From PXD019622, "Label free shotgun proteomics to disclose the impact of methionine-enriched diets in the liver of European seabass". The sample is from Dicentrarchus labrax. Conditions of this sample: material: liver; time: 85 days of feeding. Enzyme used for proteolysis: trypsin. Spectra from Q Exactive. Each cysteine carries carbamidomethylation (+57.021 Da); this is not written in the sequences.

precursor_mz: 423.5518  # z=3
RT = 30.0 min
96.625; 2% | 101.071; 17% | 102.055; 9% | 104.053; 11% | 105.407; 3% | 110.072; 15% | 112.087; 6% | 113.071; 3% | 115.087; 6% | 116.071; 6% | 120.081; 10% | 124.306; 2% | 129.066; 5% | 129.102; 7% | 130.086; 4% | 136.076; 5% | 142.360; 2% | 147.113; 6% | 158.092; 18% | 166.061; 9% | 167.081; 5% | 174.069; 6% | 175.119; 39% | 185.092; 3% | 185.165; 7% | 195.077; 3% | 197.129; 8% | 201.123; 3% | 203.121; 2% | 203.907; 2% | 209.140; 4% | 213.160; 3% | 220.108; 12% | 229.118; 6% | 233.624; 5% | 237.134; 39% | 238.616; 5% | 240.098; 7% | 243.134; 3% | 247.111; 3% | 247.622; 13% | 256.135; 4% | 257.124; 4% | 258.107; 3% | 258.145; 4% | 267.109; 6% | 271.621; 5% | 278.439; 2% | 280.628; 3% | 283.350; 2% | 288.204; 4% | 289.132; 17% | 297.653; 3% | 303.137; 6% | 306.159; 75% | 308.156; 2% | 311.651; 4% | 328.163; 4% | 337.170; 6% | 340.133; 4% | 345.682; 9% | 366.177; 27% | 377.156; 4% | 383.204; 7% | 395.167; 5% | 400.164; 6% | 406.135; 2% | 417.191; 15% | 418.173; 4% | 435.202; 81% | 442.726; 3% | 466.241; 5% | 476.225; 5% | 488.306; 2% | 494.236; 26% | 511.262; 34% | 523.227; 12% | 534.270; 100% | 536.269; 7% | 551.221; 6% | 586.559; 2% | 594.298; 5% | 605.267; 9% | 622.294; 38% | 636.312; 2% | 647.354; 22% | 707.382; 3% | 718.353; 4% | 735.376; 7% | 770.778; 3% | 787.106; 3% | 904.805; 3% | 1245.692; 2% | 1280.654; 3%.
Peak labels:
101.071	Q immonium
102.055	E immonium
104.053	M immonium
110.072	H immonium
112.087	R-NH3 immonium
158.092	y1-NH3
175.119	y1
185.165	int LV-CO
201.123	int VE-CO
209.140	a2
213.160	int LV
229.118	int VE
237.134	b2
238.616	b4-H2O(2+)
240.098	int EQ-H2O
247.622	b4(2+)
257.124	int QQ
258.107	int EQ
267.109	int HE
289.132	y2-NH3
303.137	b5-NH3(2+)
306.159	y2
311.651	b5(2+)
366.177	b3
377.156	int HEQ-H2O
395.167	int HEQ
417.191	y3-H2O
418.173	y3-NH3
435.202	y3
466.241	a4
476.225	b4-H2O
494.236	b4
523.227	int HEQQ
534.270	y4
594.298	a5
605.267	b5-NH3
622.294	b5
647.354	y5
707.382	a6
718.353	b6-NH3
735.376	b6
Plausible peptides:
1. VHEQQLVEMR - 0.99
Modified residues: none | Calculated mass: 1267.6343 Da | Mass error: -0.6 ppm | Matched intensity: 72% | Bond coverage: 8 of 9 | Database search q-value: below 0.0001 | Protein: Myosin-9 (LOC127357124, A0A8C4IEE6) | Protein positions: 1190-1199 | Species: Dicentrarchus labrax | Residues whose order the peaks leave open: V1-H2